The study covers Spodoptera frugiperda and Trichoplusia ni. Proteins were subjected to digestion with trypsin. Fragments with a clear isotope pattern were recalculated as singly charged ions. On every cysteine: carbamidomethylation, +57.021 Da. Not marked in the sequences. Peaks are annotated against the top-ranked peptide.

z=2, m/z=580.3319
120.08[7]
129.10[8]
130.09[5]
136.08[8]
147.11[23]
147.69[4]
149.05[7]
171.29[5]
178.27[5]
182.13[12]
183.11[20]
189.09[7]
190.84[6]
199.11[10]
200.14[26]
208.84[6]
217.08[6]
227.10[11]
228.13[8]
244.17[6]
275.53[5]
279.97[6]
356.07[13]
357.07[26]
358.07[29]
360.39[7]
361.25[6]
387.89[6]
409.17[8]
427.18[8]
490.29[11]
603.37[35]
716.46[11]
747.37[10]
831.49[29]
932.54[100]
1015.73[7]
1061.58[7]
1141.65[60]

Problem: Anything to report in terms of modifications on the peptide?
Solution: Nope.

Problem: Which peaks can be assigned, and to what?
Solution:
  129.10 y1-H2O
  130.09 y1-NH3
  147.11 y1
  189.09 int(TD-CO)
  200.14 a2
  217.08 int(TD)
  228.13 b2
  361.25 y3
  427.18 b4-NH3
  490.29 y4
  603.37 y5
  716.46 y6
  831.49 y7
  932.54 y8

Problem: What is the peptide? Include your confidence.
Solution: QVTDIIETLK
Confidence in the match: 99%

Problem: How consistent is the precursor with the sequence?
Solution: A theoretical m/z of 580.3321 puts the error at -0.3 ppm.

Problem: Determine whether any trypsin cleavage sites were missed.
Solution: No, none.